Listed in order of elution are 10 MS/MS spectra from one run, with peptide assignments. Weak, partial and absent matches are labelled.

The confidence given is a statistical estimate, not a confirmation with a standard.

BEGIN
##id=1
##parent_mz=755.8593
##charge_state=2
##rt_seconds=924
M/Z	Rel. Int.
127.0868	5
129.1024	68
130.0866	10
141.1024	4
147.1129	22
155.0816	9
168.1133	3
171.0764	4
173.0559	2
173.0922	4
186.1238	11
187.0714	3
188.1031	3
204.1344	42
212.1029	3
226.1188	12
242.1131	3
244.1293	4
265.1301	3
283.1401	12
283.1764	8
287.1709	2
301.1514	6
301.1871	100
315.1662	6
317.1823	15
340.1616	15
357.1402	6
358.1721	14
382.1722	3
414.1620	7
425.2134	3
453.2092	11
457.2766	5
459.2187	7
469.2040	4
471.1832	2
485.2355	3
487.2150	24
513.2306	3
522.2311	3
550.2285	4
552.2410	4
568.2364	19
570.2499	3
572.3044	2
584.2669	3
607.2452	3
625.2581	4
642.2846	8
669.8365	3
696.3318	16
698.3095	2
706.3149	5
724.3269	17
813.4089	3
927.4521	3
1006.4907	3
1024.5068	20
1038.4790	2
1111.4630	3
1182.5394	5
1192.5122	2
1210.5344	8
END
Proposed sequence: GDKGEPGGP(ox)GADGVPGK
Chance of being right: 0.70
Fragment annotation: 127.0868 = internal PG-CO, 129.1024 = y1-H2O, 130.0866 = y1-NH3, 147.1129 = y1, 155.0816 = internal PG, 171.0764 = internal GP(ox), 173.0559 = b2, 186.1238 = y2-H2O, 187.0714 = internal GE, 204.1344 = y2, 212.1029 = internal PGG, 242.1131 = internal P(ox)GA, 244.1293 = internal DK, 283.1401 = b3-H2O, 283.1764 = y3-H2O, 301.1514 = b3, 301.1871 = y3, 315.1662 = internal KGE, 340.1616 = b4-H2O, 357.1402 = internal P(ox)GAD, 358.1721 = b4, 382.1722 = internal PGGP(ox)G, 414.1620 = internal P(ox)GADG, 453.2092 = internal PGGP(ox)GA, 457.2766 = y5, 459.2187 = a5, 469.2040 = b5-H2O, 487.2150 = b5, 513.2306 = internal P(ox)GADGV, 572.3044 = y6, 584.2669 = b6, 669.8365 = y15++, 698.3095 = b8, 813.4089 = y9, 927.4521 = y11, 1006.4907 = y12-H2O, 1024.5068 = y12, 1111.4630 = b13, 1182.5394 = a14, 1210.5344 = b14

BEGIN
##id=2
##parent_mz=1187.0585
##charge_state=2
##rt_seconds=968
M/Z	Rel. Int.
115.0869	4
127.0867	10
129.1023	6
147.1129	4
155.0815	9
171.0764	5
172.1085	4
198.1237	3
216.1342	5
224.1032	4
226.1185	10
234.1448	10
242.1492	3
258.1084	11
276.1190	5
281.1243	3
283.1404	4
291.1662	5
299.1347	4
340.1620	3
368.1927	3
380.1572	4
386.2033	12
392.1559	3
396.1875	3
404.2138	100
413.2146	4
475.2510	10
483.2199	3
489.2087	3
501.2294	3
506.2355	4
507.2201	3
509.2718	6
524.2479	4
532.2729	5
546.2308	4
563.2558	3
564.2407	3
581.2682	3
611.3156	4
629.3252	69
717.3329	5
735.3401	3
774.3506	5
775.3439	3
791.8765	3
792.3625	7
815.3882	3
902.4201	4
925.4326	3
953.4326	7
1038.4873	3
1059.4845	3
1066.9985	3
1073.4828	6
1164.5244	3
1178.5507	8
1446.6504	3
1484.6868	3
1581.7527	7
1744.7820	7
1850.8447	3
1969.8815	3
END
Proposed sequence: GPSGPQGPGGPP(ox)GP(ox)KGNSGEPGAP(ox)GSK
Chance of being right: 0.70
Fragment annotation: 127.0867 = a2, 129.1023 = y1-H2O, 147.1129 = y1, 155.0815 = b2, 171.0764 = internal P(ox)G, 198.1237 = internal PQ-CO, 216.1342 = y2-H2O, 224.1032 = b3-H2O, 226.1185 = internal PQ, 234.1448 = y2, 242.1492 = internal P(ox)K, 258.1084 = internal P(ox)GS, 281.1243 = b4-H2O, 283.1404 = internal GPQ, 291.1662 = y3, 299.1347 = b4, 340.1620 = internal GPQG, 368.1927 = a5, 386.2033 = y4-H2O, 396.1875 = b5, 404.2138 = y4, 413.2146 = internal P(ox)KGN, 475.2510 = y5, 483.2199 = internal PGAP(ox)GS, 506.2355 = b6-H2O, 507.2201 = b6-NH3, 509.2718 = internal PP(ox)GP(ox)K, 524.2479 = b6, 532.2729 = y6, 563.2558 = b7-H2O, 564.2407 = b7-NH3, 581.2682 = b7, 611.3156 = y7-H2O, 629.3252 = y7, 717.3329 = b9-H2O, 735.3401 = b9, 774.3506 = b10-H2O, 775.3439 = b10-NH3, 792.3625 = b10, 815.3882 = y9, 902.4201 = y10, 925.4326 = y21++, 1059.4845 = b13, 1073.4828 = y12, 1178.5507 = precursor-NH3++, 1484.6868 = y16, 1581.7527 = y17, 1744.7820 = b20, 1969.8815 = b23

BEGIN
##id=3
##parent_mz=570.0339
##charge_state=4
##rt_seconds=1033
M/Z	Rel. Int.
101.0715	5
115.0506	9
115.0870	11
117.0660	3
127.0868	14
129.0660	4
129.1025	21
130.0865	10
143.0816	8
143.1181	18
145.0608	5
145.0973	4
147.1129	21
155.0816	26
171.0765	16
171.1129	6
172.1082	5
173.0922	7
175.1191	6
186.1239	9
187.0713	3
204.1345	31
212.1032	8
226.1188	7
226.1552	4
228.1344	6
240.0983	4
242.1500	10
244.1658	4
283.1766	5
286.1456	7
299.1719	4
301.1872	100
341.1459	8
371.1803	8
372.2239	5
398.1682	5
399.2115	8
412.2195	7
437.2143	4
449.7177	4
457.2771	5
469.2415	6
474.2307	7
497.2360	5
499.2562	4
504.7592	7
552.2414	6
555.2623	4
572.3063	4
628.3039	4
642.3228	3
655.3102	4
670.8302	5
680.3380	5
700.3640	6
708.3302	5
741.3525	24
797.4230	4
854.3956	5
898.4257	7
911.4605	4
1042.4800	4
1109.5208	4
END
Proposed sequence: GGLGSP(ox)GP(ox)KGDKGEPGGPGADGVPGK
Chance of being right: 0.20
Lower-ranked matches: GGLGSP(ox)GPKGDKGEP(ox)GGPGADGVPGK, probability 0.10
Positional isomers that this scan does not fully resolve.
Fragment annotation (best match): 115.0506 = b2, 129.1025 = y1-H2O, 130.0865 = y1-NH3, 147.1129 = y1, 186.1239 = y2-H2O, 204.1345 = y2, 212.1032 = internal PGG, 226.1188 = internal PGA, 228.1344 = b3, 283.1766 = y3-H2O, 299.1719 = internal GP(ox)K, 301.1872 = y3, 341.1459 = internal GEPG, 398.1682 = internal PGADG, 399.2115 = y9++, 412.2195 = internal P(ox)GP(ox)K, 437.2143 = internal PGGPGA, 457.2771 = y5, 469.2415 = internal P(ox)GP(ox)KG, 497.2360 = internal PGADGV, 504.7592 = y12++, 572.3063 = y6, 655.3102 = b8, 700.3640 = y8, 797.4230 = y9, 911.4605 = y11

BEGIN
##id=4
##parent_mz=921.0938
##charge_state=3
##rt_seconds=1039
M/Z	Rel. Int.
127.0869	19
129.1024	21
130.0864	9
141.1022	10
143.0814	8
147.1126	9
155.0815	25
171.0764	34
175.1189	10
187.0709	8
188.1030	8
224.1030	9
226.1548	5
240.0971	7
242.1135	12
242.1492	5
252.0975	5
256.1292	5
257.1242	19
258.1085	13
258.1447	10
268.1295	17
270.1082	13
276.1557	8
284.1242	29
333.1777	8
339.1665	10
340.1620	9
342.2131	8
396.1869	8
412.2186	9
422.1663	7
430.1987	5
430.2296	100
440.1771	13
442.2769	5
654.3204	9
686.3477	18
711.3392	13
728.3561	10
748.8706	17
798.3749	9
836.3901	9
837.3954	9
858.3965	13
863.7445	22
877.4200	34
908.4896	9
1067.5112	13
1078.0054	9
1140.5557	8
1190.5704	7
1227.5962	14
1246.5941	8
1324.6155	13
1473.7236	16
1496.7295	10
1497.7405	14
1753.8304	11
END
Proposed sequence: DGPP(ox)GPAGNTGAP(ox)GSP(ox)GVSGPKGDAGQPGEK
Chance of being right: 0.40
Fragment annotation: 127.0869 = internal GP-CO, 129.1024 = y1-H2O, 130.0864 = y1-NH3, 143.0814 = internal P(ox)G-CO, 147.1126 = y1, 155.0815 = internal GP, 171.0764 = internal P(ox)G, 187.0709 = internal DA, 226.1548 = internal PK, 240.0971 = internal P(ox)GS-H2O, 242.1135 = a3, 252.0975 = b3-H2O, 257.1242 = internal AGQ, 258.1085 = internal P(ox)GS, 258.1447 = y2-H2O, 268.1295 = internal GPP(ox), 270.1082 = b3, 276.1557 = y2, 284.1242 = internal PGE, 333.1777 = y3, 339.1665 = internal P(ox)GPA, 340.1620 = internal PAGN, 396.1869 = internal P(ox)GPAG, 412.2186 = y4-H2O, 422.1663 = b5-H2O, 430.2296 = y4, 440.1771 = b5, 686.3477 = y7, 748.8706 = y16++, 858.3965 = y9, 863.7445 = y29+++, 877.4200 = y19++, 1140.5557 = y12, 1227.5962 = y13, 1246.5941 = y28++, 1496.7295 = y16, 1497.7405 = y16 M+1, 1753.8304 = y19

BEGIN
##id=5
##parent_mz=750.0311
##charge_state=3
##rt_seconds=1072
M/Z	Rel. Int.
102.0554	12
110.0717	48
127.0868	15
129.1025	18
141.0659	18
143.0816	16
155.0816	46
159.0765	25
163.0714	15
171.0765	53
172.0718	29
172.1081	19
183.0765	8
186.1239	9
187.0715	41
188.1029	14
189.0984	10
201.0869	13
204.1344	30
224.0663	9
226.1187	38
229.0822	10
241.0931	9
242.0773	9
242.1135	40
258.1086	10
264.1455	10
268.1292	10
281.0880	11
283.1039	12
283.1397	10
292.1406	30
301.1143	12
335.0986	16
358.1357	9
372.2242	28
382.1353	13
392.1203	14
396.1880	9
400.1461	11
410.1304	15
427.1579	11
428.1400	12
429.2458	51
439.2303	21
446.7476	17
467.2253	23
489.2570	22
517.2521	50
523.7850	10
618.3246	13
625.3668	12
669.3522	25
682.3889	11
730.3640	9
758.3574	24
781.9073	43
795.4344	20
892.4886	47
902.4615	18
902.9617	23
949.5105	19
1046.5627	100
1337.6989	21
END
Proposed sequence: GENGSP(ox)GAPGAPGHPGPP(ox)GPVGPAGK
Chance of being right: 0.70
Fragment annotation: 102.0554 = imm E, 110.0717 = imm H, 127.0868 = internal PG-CO, 129.1025 = y1-H2O, 143.0816 = internal P(ox)G-CO, 155.0816 = internal PG, 159.0765 = a2, 171.0765 = internal P(ox)G, 172.0718 = internal NG, 183.0765 = internal SP(ox)-H2O, 186.1239 = y2-H2O, 187.0715 = b2, 201.0869 = internal SP(ox), 204.1344 = y2, 226.1187 = internal GAP, 242.1135 = internal P(ox)GA, 258.1086 = internal GSP(ox), 268.1292 = internal GPP(ox), 283.1039 = b3-H2O, 283.1397 = internal GAPG, 292.1406 = internal PGH, 301.1143 = b3, 358.1357 = b4, 372.2242 = y4, 396.1880 = internal P(ox)GAPG, 427.1579 = b5-H2O, 428.1400 = b5-NH3, 429.2458 = y5, 446.7476 = y10++, 467.2253 = internal P(ox)GAPGA, 517.2521 = internal PGAPGH, 523.7850 = y12++, 625.3668 = y7, 669.3522 = y15++, 682.3889 = y8, 781.9073 = y18++, 795.4344 = y9, 892.4886 = y10, 902.4615 = y21++, 902.9617 = y21++ M+1, 949.5105 = y11, 1046.5627 = y12, 1337.6989 = y15

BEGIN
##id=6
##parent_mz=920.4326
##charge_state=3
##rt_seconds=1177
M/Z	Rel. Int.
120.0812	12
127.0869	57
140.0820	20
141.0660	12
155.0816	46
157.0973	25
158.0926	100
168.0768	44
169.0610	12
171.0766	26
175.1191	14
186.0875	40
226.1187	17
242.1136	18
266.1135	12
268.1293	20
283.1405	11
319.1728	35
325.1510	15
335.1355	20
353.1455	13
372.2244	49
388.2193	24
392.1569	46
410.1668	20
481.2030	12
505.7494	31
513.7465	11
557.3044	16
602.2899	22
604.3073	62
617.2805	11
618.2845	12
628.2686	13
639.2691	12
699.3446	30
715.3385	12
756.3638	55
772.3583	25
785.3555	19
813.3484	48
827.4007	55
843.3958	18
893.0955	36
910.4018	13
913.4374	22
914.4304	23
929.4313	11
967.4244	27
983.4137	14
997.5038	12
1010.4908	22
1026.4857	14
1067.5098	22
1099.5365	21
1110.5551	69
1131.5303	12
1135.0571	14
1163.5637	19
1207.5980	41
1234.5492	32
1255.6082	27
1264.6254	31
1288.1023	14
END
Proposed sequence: QGPSGASGERGPP(ox)GPM(ox)GPP(ox)GLAGPPGESGR
Chance of being right: 0.30
Lower-ranked matches: QGPSGASGERGPP(ox)GP(ox)MGPP(ox)GLAGPPGESGR, probability 0.30; QGPSGASGERGP(ox)P(ox)GPMGPP(ox)GLAGPPGESGR, probability 0.10
Positional isomers that this scan does not fully resolve.
Fragment annotation (best match): 127.0869 = internal GP-CO, 155.0816 = internal GP, 158.0926 = a2, 168.0768 = b2-H2O, 169.0610 = b2-NH3, 171.0766 = internal P(ox)G, 175.1191 = y1, 186.0875 = b2, 226.1187 = internal AGP, 242.1136 = internal GPS, 266.1135 = b3-NH3, 268.1293 = internal GPP(ox), 283.1405 = b3, 319.1728 = y3, 325.1510 = internal GPP(ox)G, 353.1455 = b4-NH3, 410.1668 = b5-NH3, 481.2030 = b6-NH3, 602.2899 = y6, 604.3073 = y13++, 617.2805 = b14-H2O++, 699.3446 = y7, 756.3638 = y8, 827.4007 = y9, 910.4018 = b20++, 914.4304 = precursor-H2O+++, 967.4244 = b11-NH3, 997.5038 = y11, 1099.5365 = y24-CH4SO++, 1110.5551 = y12, 1131.5303 = y24++, 1207.5980 = y13, 1234.5492 = b14-NH3, 1264.6254 = y14

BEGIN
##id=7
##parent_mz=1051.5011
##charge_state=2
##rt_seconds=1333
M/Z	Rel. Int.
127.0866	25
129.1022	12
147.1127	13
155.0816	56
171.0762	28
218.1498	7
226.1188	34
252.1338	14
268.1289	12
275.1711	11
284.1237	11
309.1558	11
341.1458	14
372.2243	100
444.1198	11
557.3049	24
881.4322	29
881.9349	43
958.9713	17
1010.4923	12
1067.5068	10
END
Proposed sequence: GEPGPPGPAGFAGPP(ox)GADGQPGAK
Chance of being right: 0.35
Fragment annotation: 127.0866 = internal PG-CO, 129.1022 = y1-H2O, 147.1127 = y1, 155.0816 = internal PG, 171.0762 = internal P(ox)G, 218.1498 = y2, 226.1188 = internal QP, 252.1338 = internal PGP, 268.1289 = internal GPP(ox), 275.1711 = y3, 284.1237 = b3, 309.1558 = internal GPPG, 341.1458 = b4, 372.2243 = y4, 557.3049 = y6, 881.4322 = y20++, 881.9349 = y20++ M+1, 1010.4923 = y11, 1067.5068 = y12

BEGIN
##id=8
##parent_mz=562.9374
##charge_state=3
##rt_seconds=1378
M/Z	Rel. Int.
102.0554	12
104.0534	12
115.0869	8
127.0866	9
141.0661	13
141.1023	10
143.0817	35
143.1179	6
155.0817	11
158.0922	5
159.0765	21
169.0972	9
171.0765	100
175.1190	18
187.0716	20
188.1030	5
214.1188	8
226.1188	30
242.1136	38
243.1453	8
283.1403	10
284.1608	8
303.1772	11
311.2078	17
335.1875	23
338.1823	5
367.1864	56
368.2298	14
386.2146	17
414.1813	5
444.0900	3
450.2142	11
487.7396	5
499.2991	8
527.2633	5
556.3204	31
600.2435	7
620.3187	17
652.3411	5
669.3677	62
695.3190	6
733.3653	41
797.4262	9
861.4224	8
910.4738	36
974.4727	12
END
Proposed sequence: GEMGPAGIP(ox)GAP(ox)GLM(ox)GAR
Chance of being right: 0.90
Bonds covered: 9 of 17
Protein match: Collagen alpha-1(III) chain (COL3A1, P02461)
Stretches of unproven order: G1-E2, M3-G7, G10-A11, G13-L14, G16-A17
Fragment annotation: 102.0554 = imm E, 104.0534 = imm M, 158.0922 = y1-NH3, 159.0765 = a2, 175.1190 = y1, 187.0716 = b2, 226.1188 = internal GPA, 242.1136 = internal P(ox)GA, 283.1403 = internal GPAG, 284.1608 = internal GIP(ox), 303.1772 = y3, 335.1875 = y7-CH4SO++, 367.1864 = y7++, 386.2146 = y4-CH4SO, 450.2142 = y4, 487.7396 = y10++, 499.2991 = y5-CH4SO, 556.3204 = y6-CH4SO, 600.2435 = b7, 620.3187 = y6, 669.3677 = y7-CH4SO, 695.3190 = b8-H2O, 733.3653 = y7, 797.4262 = y9-CH4SO, 861.4224 = y9, 910.4738 = y10-CH4SO, 974.4727 = y10

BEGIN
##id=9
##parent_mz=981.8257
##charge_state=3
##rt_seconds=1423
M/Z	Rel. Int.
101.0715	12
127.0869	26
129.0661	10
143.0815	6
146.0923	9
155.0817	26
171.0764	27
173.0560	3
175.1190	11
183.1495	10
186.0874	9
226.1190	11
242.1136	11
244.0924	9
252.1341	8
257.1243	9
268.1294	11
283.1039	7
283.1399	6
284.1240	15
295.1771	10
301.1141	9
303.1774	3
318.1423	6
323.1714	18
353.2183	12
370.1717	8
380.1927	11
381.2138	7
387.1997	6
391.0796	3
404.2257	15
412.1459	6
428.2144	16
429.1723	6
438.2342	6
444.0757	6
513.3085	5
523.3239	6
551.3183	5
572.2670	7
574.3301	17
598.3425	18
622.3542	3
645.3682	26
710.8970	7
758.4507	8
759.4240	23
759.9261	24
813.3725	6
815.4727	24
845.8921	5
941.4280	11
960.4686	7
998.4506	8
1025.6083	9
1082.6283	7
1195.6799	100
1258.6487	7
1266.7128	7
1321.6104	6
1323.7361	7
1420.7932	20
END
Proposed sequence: GDAGQP(ox)GEKGSP(ox)GAQGPPGAP(ox)GPLGIAGITGAR
Chance of being right: 0.50
Fragment annotation: 101.0715 = imm Q, 127.0869 = internal GP-CO, 129.0661 = internal AG, 143.0815 = internal P(ox)G-CO, 155.0817 = internal GP, 171.0764 = internal P(ox)G, 173.0560 = b2, 175.1190 = y1, 186.0874 = internal GQ, 226.1190 = internal PGA, 242.1136 = internal QP(ox), 244.0924 = b3, 252.1341 = internal GPP, 257.1243 = internal AGQ, 268.1294 = internal P(ox)GP, 283.1039 = b4-H2O, 283.1399 = internal QGP, 301.1141 = b4, 303.1774 = y3, 323.1714 = internal PPGA, 370.1717 = internal AGQP(ox), 380.1927 = internal QGPP, 381.2138 = internal P(ox)GPL, 387.1997 = y4-NH3, 404.2257 = y4, 412.1459 = b5-NH3, 428.2144 = internal P(ox)GEK, 429.1723 = b5, 438.2342 = internal P(ox)GPLG, 513.3085 = y11++, 551.3183 = internal P(ox)GPLGI, 572.2670 = internal P(ox)GEKGS, 574.3301 = y6, 598.3425 = y13++, 645.3682 = y7, 710.8970 = y16++, 758.4507 = y8, 759.4240 = y17++, 759.9261 = y17++ M+1, 815.4727 = y9, 1025.6083 = y11, 1082.6283 = y12, 1195.6799 = y13, 1266.7128 = y14, 1323.7361 = y15, 1420.7932 = y16

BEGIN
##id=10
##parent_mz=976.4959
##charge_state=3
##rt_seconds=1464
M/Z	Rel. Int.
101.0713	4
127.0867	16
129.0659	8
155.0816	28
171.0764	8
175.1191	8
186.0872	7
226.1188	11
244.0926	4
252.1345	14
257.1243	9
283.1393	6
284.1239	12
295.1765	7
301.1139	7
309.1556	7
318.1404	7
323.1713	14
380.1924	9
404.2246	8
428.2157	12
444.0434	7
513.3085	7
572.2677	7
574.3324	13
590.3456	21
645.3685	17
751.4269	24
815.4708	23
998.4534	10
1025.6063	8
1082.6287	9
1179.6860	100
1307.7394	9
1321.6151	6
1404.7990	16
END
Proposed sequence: GDAGQP(ox)GEKGSP(ox)GAQGPPGAPGPLGIAGITGAR
Chance of being right: 0.30
Fragment annotation: 101.0713 = imm Q, 127.0867 = internal GP-CO, 129.0659 = internal AG, 155.0816 = internal GP, 171.0764 = internal P(ox)G, 175.1191 = y1, 186.0872 = internal GQ, 226.1188 = internal PGA, 244.0926 = b3, 252.1345 = internal GPP, 257.1243 = internal AGQ, 283.1393 = internal QGP, 301.1139 = b4, 309.1556 = internal GPPG, 323.1713 = internal PPGA, 380.1924 = internal QGPP, 404.2246 = y4, 428.2157 = internal P(ox)GEK, 513.3085 = y11++, 572.2677 = internal P(ox)GEKGS, 574.3324 = y6, 590.3456 = y13++, 645.3685 = y7, 751.4269 = y17++, 815.4708 = y9, 1025.6063 = y11, 1082.6287 = y12, 1179.6860 = y13, 1307.7394 = y15, 1404.7990 = y16

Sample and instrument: The sample analysed here came from Homo sapiens. Laser capture microdissection of IFM or fascicle from 8 µm longitudinal sections, in-solution tryptic digestion, nanoLC (Ultimate 3000) on Q Exactive Orbitrap MS/MS. Sample details: material: Achilles tendon; extract: fascicle (laser capture). Protease: trypsin. The data come from Q Exactive.